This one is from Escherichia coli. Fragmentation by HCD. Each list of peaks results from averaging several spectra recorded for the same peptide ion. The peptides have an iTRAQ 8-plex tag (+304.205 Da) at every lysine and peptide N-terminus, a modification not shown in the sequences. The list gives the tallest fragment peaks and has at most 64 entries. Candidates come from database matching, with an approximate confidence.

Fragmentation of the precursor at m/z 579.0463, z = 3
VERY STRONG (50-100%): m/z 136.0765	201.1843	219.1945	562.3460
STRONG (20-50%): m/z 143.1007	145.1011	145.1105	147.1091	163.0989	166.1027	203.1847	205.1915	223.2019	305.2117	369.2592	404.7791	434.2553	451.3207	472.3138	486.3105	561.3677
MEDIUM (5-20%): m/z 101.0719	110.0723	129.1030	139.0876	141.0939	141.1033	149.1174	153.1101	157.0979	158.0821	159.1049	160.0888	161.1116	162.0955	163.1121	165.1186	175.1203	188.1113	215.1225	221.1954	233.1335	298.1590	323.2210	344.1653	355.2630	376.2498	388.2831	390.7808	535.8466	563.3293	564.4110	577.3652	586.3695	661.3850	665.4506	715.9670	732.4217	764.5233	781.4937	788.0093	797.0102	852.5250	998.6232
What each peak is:
451.3207  y1
564.4110  y2
665.4506  y3
764.5233  y4
998.6232  y6
369.2592  b1^2+
404.7791  b2^2+
486.3105  b3^2+
535.8466  b4^2+
586.3695  b5^2+
577.3652  b5-H2O^2+
136.0765  immonium Y
305.2117  cleaved tag
Shortlist:
- KAYVTLK, 99%
Molecular formula: C60[13C]21H139N18[15N]3O19
Theoretical neutral mass: 1734.1172 Da
Share of listed intensity explained: 26%
Source protein: Large ribosomal subunit protein uL23 (rplW, P0ADZ0)